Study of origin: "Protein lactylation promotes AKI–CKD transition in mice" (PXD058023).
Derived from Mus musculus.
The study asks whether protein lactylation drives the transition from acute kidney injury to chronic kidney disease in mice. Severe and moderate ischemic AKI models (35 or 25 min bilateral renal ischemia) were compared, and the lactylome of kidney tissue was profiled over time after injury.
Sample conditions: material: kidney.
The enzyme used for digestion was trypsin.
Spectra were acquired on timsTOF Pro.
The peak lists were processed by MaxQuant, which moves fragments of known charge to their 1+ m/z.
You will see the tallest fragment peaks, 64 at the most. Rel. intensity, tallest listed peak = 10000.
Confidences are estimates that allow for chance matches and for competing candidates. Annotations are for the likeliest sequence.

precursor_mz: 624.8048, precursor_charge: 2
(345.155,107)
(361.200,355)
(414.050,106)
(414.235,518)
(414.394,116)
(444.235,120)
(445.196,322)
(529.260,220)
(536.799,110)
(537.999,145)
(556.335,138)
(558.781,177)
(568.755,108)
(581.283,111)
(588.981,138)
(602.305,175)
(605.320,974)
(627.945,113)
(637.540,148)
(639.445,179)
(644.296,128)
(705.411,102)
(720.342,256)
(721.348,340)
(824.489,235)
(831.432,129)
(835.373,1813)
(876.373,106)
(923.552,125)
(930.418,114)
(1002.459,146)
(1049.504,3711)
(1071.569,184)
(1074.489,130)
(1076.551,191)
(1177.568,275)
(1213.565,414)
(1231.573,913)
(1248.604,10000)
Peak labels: y(2) 361.200; y(4) 605.320; y(5) 720.342; y(6) 835.373; y(7) 1049.504; y(8) 1177.568; b(3) 414.235; b(4) 529.260; b(5) 644.296; b(8) 1074.489; prec 1248.604; internal K[hydroxyisobutyryl]DD 445.196
Candidate peptides:
1. AQK[hydroxyisobutyryl]DDPFWR (prob. 90%)
PTMs: hydroxyisobutyrylation on K3
Elemental formula: C57H81N15O17
Monoisotopic mass: 1247.5935 Da
Precursor mass error: +1.2 ppm
Bond coverage: 7 of 8
From protein: Phospholipase B-like 1 (Plbd1, Q8VCI0)
Protein's organism: Mus musculus
Neutral mass: 1247.595 Da
Residues the ladder does not order: P6-F7